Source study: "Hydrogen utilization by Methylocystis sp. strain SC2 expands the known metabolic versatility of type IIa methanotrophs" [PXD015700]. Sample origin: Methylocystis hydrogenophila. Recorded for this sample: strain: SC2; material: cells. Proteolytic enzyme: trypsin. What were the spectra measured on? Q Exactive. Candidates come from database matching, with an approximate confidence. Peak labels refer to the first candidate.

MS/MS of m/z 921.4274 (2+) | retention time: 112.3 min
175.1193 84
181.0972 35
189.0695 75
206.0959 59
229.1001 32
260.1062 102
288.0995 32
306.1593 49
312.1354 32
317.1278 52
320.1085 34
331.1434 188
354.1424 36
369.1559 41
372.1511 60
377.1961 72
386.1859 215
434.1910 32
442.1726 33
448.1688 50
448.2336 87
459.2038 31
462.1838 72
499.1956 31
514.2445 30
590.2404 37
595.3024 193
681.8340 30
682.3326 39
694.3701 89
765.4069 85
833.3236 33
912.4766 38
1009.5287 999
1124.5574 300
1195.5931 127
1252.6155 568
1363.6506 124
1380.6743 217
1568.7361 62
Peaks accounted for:
175.1193,y(1) +R
306.1593,y(2) +M
377.1961,y(3) +A
448.2336,y(4) +A
595.3024,y(5) +F
694.3701,y(6) +V
765.4069,y(7) +A
912.4766,y(8) +F
1009.5287,y(9) +P
1124.5574,y(10) +D
1195.5931,y(11) +A
1252.6155,y(12) +G
1380.6743,y(13) +Q
1568.7361,y(15) +GM
331.1434,b(4)
462.1838,b(5) +M
590.2404,b(6) +Q
833.3236,b(9) +GAD
1363.6506,y(13)-NH3
681.8340,y(13)-H2O²⁺
682.3326,y(13)-NH3²⁺
434.1910,a(5)
189.0695,internal-MG
260.1062,internal-MQ
317.1278,internal-GMQ
320.1085,internal-MGM
372.1511,internal-QGAD
448.1688,internal-MGMQ
Call: AAMGMQGADPFAVFAAMR (prob. 99%)
Mods: none
Chemical formula: C80H124N22O22S3
Calculated monoisotopic mass: 1840.8423 Da
Precursor error: -1.1 ppm
Share of listed intensity explained: 87%
Bond coverage: 15 of 17
Protein match: Hydroxyacylglutathione hydrolase (gloB, A0A3G8M832)
Residues: 233-250
Measured neutral mass: 1840.840 Da